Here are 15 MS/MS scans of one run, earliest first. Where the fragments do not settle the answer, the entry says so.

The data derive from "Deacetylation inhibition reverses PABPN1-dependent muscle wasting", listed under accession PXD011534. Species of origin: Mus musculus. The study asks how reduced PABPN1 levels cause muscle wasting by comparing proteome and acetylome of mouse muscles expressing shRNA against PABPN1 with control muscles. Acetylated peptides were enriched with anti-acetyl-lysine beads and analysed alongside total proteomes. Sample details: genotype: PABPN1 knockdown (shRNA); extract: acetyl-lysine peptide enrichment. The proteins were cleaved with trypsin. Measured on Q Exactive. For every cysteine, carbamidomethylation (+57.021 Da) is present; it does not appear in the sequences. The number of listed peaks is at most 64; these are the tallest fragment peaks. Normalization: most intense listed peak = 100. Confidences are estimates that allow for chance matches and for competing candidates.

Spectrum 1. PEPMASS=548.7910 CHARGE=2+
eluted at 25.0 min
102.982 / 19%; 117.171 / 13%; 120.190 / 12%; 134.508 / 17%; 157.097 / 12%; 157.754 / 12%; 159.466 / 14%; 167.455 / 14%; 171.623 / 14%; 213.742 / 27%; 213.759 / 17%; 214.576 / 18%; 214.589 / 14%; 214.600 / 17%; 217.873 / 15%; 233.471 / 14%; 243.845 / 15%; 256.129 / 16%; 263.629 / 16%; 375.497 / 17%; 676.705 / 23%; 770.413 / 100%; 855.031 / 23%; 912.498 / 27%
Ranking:
#1 SPAAPEK(+42.01)QAR | low, 45%
Assigned peaks:
- a2, 157.10
- b3, 256.13
- y6, 770.41
- y8, 912.50

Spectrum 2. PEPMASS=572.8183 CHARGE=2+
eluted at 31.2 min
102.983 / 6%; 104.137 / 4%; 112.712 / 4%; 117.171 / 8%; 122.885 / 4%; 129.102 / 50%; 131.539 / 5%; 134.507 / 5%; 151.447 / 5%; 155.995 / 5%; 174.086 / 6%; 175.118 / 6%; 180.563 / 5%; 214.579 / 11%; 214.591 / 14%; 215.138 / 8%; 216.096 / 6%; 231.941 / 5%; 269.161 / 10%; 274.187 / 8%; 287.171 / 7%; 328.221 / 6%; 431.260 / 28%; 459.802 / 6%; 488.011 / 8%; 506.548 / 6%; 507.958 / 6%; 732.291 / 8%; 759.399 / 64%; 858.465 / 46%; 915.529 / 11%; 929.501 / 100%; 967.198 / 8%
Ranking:
#1 SKAVGEK(+42.01)EVR | fairly high, 90%
Modified residues: acetylation on K7; Chemical formula: C48H85N15O17; Calculated mass: 1143.6248 Da; Precursor error: -2.4 ppm; Explained intensity: 50%; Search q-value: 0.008; Protein's organism: Mus musculus
Assigned peaks:
- y1, 175.12
- b3-H2O, 269.16
- y2, 274.19
- b3, 287.17
- y6, 759.40
- y7, 858.47
- y8, 929.50

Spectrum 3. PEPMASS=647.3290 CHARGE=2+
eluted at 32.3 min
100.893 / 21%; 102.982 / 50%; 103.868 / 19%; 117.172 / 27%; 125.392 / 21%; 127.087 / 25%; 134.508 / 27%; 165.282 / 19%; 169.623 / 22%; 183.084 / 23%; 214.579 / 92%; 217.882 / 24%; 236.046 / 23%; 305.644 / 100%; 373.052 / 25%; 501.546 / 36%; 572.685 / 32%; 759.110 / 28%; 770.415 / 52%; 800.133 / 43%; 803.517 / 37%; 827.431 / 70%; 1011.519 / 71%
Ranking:
#1 GPAGPSGPVGK(+42.01)DGR | low, 60%
Assigned peaks:
- a2, 127.09
- y7, 770.42
- y8, 827.43
- y10, 1011.52

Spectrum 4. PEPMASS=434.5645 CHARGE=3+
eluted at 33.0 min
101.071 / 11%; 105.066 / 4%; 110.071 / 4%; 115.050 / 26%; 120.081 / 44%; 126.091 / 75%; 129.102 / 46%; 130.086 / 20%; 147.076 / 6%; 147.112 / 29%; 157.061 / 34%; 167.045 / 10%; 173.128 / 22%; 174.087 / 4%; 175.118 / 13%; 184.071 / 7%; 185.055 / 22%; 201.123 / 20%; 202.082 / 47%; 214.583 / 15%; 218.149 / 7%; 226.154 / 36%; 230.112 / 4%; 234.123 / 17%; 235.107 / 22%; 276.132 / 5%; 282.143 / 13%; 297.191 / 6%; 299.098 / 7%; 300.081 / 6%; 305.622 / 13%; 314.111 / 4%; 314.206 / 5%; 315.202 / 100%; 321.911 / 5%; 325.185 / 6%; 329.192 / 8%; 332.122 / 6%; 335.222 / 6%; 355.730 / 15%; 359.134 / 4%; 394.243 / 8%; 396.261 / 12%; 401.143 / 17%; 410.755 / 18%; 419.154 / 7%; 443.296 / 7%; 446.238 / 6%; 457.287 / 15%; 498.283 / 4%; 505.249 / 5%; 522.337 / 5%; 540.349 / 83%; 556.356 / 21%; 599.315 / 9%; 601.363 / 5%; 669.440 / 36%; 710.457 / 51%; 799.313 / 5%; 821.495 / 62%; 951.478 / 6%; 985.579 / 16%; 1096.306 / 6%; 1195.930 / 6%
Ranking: no confident match

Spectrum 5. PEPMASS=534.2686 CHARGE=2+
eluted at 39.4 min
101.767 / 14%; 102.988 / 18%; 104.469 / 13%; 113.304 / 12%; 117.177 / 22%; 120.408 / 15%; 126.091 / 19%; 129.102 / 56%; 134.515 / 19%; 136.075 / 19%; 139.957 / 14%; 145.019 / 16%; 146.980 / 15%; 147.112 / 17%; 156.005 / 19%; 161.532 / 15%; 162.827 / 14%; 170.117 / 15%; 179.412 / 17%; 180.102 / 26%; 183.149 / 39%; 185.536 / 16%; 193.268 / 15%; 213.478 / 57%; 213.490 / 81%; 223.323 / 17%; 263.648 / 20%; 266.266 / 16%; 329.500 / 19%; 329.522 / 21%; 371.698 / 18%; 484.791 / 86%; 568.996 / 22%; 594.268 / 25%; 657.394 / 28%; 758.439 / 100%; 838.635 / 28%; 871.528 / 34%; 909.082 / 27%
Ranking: unknown

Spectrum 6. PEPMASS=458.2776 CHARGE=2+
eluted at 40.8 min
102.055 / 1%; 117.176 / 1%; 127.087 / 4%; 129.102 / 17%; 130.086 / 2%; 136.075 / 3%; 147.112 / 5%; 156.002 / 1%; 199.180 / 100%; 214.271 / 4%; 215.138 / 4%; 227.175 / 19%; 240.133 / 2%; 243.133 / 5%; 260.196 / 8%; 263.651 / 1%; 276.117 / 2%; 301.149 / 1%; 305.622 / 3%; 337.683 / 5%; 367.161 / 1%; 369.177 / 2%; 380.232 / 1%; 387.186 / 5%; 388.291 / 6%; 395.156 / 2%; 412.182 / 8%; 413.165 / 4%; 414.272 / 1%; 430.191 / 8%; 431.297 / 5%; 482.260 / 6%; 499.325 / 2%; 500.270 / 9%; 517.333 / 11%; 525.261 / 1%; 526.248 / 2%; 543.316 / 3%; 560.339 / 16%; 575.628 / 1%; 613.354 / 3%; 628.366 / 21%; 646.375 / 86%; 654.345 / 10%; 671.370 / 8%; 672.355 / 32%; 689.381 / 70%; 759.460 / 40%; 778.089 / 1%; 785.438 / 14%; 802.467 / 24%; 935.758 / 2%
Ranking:
#1 LIEEKVGK | fairly high, 95%
Modified residues: none; Chemical formula: C41H74N10O13; Calculated mass: 914.5437 Da; Precursor error: -3.3 ppm; Explained intensity: 58%; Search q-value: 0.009
Assigned peaks:
- E immonium, 102.06
- y1-H2O, 129.10
- y1-NH3, 130.09
- y1, 147.11
- a2, 199.18
- internal IE-CO, 215.14
- b2, 227.18
- internal IE, 243.13
- internal EEK-H2O, 369.18
- internal EEK, 387.19
- y4-NH3, 414.27
- y4, 431.30
- internal IEEK, 500.27
- y5-NH3, 543.32
- y5, 560.34
- b5, 613.35
- y6-H2O, 671.37
- y6-NH3, 672.36
- y6, 689.38
- y7-NH3, 785.44
- y7, 802.47

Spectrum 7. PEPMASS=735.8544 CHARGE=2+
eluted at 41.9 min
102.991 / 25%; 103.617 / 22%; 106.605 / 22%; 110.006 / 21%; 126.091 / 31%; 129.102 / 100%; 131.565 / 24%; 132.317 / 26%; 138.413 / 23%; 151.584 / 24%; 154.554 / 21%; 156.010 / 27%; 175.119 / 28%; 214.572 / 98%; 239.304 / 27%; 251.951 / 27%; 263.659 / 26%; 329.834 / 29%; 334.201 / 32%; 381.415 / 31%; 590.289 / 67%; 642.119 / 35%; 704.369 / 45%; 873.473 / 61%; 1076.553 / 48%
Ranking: no peptide assigned

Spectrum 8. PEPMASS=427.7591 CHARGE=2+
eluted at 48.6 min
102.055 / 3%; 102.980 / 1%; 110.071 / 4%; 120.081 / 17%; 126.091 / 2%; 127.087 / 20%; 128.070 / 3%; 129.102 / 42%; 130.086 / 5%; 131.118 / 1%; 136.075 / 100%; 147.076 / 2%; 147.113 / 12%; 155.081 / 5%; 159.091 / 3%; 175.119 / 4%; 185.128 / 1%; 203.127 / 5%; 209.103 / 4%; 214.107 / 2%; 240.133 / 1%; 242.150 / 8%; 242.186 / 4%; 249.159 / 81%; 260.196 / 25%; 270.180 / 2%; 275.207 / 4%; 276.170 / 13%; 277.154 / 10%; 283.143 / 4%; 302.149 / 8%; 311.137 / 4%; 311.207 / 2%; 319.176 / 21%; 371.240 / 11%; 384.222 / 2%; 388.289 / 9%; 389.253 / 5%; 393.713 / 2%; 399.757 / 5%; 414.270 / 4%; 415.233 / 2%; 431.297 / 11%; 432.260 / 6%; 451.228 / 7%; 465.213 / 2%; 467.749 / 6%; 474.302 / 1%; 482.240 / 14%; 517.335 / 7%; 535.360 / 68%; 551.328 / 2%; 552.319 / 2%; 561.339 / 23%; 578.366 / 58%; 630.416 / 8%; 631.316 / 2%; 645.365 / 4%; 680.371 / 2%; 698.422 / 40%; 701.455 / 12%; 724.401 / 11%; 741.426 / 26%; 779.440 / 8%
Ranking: no peptide assigned

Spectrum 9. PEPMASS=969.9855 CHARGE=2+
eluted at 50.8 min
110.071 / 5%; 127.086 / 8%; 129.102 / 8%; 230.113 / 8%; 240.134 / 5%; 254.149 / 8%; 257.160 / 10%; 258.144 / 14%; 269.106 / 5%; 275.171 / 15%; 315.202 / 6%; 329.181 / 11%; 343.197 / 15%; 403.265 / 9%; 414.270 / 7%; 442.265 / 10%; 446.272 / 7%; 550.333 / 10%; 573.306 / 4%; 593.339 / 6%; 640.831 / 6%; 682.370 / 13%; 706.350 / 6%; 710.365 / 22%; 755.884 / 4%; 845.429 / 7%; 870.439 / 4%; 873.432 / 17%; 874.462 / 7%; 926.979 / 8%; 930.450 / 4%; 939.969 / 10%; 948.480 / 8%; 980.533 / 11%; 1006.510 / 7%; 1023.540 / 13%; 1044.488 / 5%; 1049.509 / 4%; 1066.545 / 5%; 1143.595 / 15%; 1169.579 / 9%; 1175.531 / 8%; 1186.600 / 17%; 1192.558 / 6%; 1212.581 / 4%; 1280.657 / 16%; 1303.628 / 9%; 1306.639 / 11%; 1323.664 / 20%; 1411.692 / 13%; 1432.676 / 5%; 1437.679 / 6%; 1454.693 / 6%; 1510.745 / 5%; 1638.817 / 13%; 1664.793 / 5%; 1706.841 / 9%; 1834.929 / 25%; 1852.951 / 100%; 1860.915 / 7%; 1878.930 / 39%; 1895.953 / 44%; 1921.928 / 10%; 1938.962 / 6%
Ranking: no confident match

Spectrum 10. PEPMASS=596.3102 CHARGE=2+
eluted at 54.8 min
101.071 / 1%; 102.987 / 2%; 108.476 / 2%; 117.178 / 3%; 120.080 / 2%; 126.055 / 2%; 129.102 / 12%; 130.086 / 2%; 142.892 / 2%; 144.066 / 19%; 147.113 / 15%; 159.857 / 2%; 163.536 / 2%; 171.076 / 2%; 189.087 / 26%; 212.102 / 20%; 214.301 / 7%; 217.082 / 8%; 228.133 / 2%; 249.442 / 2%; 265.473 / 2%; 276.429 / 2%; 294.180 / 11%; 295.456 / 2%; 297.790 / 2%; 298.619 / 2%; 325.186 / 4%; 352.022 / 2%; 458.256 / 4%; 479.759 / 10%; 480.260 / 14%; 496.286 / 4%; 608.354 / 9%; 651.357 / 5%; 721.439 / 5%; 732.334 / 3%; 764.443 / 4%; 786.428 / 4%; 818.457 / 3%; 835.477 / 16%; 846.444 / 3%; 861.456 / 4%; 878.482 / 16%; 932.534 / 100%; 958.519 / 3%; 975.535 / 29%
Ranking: none found

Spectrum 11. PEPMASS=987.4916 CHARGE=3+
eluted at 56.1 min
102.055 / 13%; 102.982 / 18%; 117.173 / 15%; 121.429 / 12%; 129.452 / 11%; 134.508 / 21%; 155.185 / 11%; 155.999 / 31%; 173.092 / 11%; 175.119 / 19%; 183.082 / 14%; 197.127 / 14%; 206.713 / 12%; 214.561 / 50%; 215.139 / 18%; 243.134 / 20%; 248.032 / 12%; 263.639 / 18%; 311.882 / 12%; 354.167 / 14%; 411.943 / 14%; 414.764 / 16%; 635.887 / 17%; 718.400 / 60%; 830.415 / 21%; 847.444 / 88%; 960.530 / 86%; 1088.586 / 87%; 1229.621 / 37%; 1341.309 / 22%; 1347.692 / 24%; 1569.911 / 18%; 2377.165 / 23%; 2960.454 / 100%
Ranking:
#1 ELEEISERLEEAGGATSAQIEMNK(+42.01)KR | low, 60%
#2 ELEEISERLEEAGGATSAQIEMNKK(+42.01)R | very low, 30%
The peaks do not settle the modification site.
Assigned peaks for the leading candidate:
- a1, 102.06
- internal AT, 173.09
- y1, 175.12
- a2, 215.14
- b2, 243.13
- b3-H2O, 354.17
- y5, 718.40
- y6-NH3, 830.42
- y6, 847.44
- y7, 960.53
- y8, 1088.59
- y10-NH3, 1229.62
- y11, 1347.69
- precursor, 2960.45

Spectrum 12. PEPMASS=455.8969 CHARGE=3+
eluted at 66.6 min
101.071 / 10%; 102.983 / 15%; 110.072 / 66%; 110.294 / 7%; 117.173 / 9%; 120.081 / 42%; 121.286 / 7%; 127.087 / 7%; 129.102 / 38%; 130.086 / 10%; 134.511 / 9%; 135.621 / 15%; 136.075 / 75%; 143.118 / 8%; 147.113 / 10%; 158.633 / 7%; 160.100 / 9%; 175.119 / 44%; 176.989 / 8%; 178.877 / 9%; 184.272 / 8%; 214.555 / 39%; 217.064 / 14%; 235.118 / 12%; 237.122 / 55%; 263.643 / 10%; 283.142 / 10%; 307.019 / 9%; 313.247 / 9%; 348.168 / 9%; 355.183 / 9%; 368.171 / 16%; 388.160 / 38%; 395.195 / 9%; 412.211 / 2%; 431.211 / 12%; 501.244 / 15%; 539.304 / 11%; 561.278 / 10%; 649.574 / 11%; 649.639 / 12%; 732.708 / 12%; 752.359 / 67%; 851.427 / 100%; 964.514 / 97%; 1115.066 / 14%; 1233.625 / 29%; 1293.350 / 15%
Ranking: no confident match

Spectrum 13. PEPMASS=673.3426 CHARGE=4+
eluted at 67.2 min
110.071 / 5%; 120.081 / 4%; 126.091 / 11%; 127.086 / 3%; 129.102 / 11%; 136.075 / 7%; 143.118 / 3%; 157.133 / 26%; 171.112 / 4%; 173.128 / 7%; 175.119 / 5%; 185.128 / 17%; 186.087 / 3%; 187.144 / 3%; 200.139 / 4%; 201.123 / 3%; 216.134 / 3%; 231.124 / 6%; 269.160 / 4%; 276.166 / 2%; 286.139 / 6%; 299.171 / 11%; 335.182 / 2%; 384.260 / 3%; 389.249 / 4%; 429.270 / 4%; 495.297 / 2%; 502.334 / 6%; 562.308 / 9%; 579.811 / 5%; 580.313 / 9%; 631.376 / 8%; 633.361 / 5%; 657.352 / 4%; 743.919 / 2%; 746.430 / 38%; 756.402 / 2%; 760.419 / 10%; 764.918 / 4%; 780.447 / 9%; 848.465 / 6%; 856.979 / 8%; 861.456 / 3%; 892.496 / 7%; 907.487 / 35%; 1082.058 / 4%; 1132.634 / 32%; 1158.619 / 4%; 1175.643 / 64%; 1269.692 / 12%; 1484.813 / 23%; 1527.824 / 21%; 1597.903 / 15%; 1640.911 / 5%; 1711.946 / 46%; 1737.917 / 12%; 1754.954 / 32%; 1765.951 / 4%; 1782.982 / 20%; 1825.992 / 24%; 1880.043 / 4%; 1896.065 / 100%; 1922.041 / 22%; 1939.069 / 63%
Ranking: unidentified

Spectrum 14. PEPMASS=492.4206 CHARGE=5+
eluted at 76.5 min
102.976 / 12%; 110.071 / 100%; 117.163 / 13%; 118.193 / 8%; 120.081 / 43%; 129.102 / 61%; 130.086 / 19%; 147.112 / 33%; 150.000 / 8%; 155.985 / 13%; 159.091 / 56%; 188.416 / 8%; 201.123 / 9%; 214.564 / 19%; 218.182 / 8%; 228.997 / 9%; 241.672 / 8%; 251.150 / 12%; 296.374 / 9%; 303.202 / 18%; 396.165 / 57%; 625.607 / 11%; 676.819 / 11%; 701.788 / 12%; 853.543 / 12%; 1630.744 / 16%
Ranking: not identified

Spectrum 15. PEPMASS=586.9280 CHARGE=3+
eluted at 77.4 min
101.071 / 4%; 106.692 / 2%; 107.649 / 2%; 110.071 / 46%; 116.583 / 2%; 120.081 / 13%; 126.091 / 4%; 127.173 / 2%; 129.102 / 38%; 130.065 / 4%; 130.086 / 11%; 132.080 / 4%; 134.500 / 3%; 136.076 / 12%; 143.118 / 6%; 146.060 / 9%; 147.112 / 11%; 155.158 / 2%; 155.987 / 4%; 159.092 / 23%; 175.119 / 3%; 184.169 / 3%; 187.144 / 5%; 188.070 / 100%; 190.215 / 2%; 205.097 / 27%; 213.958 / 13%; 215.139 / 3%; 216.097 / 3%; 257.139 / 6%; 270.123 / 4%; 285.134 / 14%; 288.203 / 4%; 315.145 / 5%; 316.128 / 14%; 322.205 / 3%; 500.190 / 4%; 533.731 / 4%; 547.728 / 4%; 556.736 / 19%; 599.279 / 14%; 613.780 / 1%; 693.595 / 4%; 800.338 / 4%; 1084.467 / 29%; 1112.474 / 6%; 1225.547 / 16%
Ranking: no confident match